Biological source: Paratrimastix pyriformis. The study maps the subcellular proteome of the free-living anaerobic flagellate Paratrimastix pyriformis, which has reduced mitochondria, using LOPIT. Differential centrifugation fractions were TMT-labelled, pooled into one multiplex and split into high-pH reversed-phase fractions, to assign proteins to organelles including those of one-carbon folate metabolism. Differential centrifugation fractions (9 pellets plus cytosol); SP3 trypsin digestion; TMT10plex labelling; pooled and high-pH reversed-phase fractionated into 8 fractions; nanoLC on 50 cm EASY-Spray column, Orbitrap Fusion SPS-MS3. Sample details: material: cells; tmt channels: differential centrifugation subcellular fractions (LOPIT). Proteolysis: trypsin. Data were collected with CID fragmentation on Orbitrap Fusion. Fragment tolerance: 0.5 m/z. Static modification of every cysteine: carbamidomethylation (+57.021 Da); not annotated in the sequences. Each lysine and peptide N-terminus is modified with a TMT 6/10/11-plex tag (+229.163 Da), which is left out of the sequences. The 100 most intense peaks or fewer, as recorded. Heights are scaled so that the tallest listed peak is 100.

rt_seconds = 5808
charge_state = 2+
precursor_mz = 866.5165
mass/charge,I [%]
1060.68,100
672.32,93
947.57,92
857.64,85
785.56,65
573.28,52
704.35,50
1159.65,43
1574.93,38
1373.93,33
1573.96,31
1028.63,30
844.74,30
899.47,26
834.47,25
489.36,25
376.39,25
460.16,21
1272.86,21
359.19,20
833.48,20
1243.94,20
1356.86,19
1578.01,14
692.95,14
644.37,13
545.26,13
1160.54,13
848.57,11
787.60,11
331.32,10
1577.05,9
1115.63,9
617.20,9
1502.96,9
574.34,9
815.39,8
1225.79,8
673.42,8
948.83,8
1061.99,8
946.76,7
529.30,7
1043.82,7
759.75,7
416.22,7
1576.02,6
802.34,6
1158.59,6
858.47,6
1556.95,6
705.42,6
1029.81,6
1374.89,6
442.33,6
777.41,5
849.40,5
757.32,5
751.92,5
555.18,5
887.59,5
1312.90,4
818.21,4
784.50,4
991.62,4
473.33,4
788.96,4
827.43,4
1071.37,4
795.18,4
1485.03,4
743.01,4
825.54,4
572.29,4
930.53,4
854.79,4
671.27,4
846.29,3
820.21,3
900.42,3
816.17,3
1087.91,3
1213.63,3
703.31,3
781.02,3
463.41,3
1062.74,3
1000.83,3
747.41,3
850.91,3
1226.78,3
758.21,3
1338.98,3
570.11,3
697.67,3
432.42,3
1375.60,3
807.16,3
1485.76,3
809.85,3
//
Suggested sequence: ETLVINESQLK, high
Mods: only the fixed ones; Molecular formula: C71[13C]8H136N16[15N]2O24; Calculated mass: 1731.0184 Da; Explained intensity: 70%; Bonds covered: 10 of 10; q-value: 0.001; From protein: Flavodoxin-like domain-containing protein (PAPYR_5731, A0ABQ8UH26); Position in protein: 159-169; Taxon: Paratrimastix pyriformis; Observed mass: 1731.018 Da; Peptide ends: one end was not made by the enzyme; Order taken from the database: none
Peak assignments: 376.39 -> y1 | 489.36 -> y2 | 617.20 -> y3 | 704.35 -> y4 | 833.48 -> y5 | 947.57 -> y6 | 1060.68 -> y7 | 1159.65 -> y8 | 1272.86 -> y9 | 1373.93 -> y10 | 359.19 -> b1 | 460.16 -> b2 | 573.28 -> b3 | 672.32 -> b4 | 785.56 -> b5 | 899.47 -> b6 | 1028.63 -> b7 | 1115.63 -> b8 | 1243.94 -> b9 | 1356.86 -> b10 | 815.39 -> y5-H2O | 930.53 -> y6-NH3 | 442.33 -> b2-H2O | 1225.79 -> b9-H2O | 331.32 -> a1 | 432.42 -> a2 | 545.26 -> a3 | 644.37 -> a4 | 857.64 -> p-H2O²⁺ | 574.34 -> b3+i | 673.42 -> b4+i | 705.42 -> y4+i | 900.42 -> b6+i | 1029.81 -> b7+i | 1160.54 -> y8+i | 1374.89 -> y10+i